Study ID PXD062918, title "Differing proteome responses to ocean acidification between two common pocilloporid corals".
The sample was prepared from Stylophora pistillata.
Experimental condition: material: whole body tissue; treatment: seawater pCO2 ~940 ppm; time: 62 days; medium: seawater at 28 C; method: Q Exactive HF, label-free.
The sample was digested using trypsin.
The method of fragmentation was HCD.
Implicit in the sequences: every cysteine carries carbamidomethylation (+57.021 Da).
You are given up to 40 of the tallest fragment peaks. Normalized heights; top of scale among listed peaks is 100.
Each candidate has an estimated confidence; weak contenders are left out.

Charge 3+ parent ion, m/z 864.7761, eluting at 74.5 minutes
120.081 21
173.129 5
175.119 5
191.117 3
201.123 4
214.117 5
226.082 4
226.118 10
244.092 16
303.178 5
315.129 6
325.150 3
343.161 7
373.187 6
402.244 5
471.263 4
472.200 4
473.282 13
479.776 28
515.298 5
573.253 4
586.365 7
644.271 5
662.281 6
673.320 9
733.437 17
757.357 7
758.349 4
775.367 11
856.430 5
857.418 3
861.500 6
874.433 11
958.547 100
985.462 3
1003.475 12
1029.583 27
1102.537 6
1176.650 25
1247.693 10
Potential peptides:
1. SLQDM[Oxidation]ALVEVNEAFAPQFLAVQR: 99%
Modifications: oxidation on M5
Molecular formula: C115H182N30O36S
Monoisotopic mass: 2591.3054 Da
Mass error: +0.4 ppm
Cleavages seen: 17 of 22
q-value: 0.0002
Protein match: 3-ketoacyl-CoA thiolase, mitochondrial (Acaa2, A0A2B4REQ7)
Location: 312-334
Protein's organism: Stylophora pistillata
Measured neutral mass: 2591.306 Da
Order not shown by the fragments: S1-L2, Q3-A6, N11-E12
Fragment annotation: immonium F (120.081), a2 (173.129), y1 (175.119), b2 (201.123), internal VN (214.117), internal PQ (226.118), internal QD (244.092), y2 (303.178), internal NEA (315.129), internal EVN-H2O (325.150), internal EVN (343.161), internal PQF (373.187), y3 (402.244), y8-NH3++ (471.263), internal EVNE (472.200), y4 (473.282), y8++ (479.776), y9++ (515.298), y5 (586.365), b6-H2O (644.271), b6 (662.281), y6 (733.437), b7-H2O (757.357), b7 (775.367), b8-H2O (856.430), y7 (861.500), b8 (874.433), y8 (958.547), b9-H2O (985.462), b9 (1003.475), y9 (1029.583), b10 (1102.537), y10 (1176.650), y11 (1247.693)